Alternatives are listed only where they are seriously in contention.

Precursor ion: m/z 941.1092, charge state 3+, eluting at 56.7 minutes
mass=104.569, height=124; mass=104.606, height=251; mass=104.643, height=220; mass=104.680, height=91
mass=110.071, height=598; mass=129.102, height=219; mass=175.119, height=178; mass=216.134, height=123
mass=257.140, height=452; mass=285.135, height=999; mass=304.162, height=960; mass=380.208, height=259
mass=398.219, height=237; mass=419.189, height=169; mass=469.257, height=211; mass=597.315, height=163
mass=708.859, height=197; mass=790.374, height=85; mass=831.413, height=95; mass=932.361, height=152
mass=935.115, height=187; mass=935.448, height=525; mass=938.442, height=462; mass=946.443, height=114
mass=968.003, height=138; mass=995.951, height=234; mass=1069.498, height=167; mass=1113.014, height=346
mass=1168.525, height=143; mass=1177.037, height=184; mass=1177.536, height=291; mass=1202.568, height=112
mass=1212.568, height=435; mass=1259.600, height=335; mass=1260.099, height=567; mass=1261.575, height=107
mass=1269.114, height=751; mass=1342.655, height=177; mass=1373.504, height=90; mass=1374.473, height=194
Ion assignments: b2 = 285.135, y2 = 304.162, imm(H) = 110.071, y22-H2O++ = 1260.099, y16++ = 938.442, a2 = 257.140, y19++ = 1113.014, y20++ isotope = 1177.536, b3-H2O = 380.208, b3 = 398.219, y17++ = 995.951, b4 = 469.257, y12++ = 708.859, y20++ = 1177.037, y1 = 175.119, y3 = 419.189, y18++ = 1069.498, b5 = 597.315, y20-NH3++ = 1168.525, b8 = 946.443, b7 = 831.413
Rank 1: HFLAQSFN(+0.98)TNEDTAEKLRSPDDER 0.90
Modified residues: deamidation on N8 | Monoisotopic mass: 2820.2951 Da | Precursor mass error: +3.8 ppm | Matched intensity: 62% | Cleavages seen: 11 of 23 | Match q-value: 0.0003 | Residues whose order the peaks leave open: H1-F2, T9-D12, T13-D21

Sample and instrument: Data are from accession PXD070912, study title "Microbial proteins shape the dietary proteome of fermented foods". Sample details: material: tempeh; extract: SDS lysate, S-Trap tryptic peptides. For digestion, trypsin was used. Instrument: Orbitrap Exploris 480 (fragmentation by HCD).